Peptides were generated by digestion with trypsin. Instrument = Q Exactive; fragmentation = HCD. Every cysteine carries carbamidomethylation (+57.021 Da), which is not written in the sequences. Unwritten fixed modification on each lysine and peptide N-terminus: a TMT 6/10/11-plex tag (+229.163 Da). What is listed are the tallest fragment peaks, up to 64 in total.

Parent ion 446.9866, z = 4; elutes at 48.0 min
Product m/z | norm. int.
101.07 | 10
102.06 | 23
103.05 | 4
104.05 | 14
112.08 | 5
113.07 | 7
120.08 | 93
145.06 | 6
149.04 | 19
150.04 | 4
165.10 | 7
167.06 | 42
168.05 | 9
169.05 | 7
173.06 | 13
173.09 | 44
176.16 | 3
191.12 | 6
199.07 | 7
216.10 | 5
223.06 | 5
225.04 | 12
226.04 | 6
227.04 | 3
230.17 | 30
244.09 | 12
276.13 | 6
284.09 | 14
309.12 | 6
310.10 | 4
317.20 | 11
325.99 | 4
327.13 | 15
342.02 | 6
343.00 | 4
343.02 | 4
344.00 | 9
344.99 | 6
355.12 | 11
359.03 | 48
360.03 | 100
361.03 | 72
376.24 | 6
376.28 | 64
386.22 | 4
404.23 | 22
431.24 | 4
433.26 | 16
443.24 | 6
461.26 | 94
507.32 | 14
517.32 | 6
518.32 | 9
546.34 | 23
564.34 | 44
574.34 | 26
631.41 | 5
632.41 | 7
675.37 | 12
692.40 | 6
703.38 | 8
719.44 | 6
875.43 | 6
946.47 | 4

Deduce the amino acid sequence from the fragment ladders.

For the precursor at m/z 446.9866 in charge state 4+, the neutral mass is 1783.917 Da.

y ladder (C-terminus first), start = water + proton (19.018):
y1 376.28: +357.26 = K(+229.16)
y2 507.32: +131.04 = M
y3 564.34: +57.02 = G
y4 692.40: +128.06 = Q
Difference between MH+ and the last y ion: 1092.52 = a stretch that the mass alone does not identify

The b series is read from the N-terminus and starts from a proton (1.007):
b1 317.20: +316.19 = S with the terminal +229.16
b2 404.23: +87.03 = S
b3 461.26: +57.03 = G
b4 574.34: +113.08 = L/I
b5 703.38: +129.04 = E
b7 875.43: +172.05 = possibly D + G
b8 946.47: +71.04 = A

From b 946.47, y 692.40 and the neutral mass: 147.06 = F

Together the steps give SSGLE{172.05}AFQGMK, with each open stretch written as its mass. Leu and Ile weigh the same, so both are written L.

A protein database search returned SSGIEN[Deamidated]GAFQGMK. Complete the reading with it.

N[Deamidated]G accounts for the 172.05 gap (calc. 172.048).
Peptide mass: 1783.918 Da (calculated).

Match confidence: high
Interpreted peaks:
376.28 → y1
507.32 → y2
564.34 → y3
692.40 → y4
317.20 → b1
404.23 → b2
461.26 → b3
574.34 → b4
703.38 → b5
875.43 → b7
946.47 → b8
675.37 → y4-NH3
386.22 → b2-H2O
443.24 → b3-H2O
376.24 → a2
433.26 → a3
546.34 → a4
145.06 → int. SG
173.06 → int. N[Deamidated]G
244.09 → int. N[Deamidated]GA
276.13 → int. FQ
101.07 → imm. Q
102.06 → imm. E
104.05 → imm. M
120.08 → imm. F
230.17 → whole tag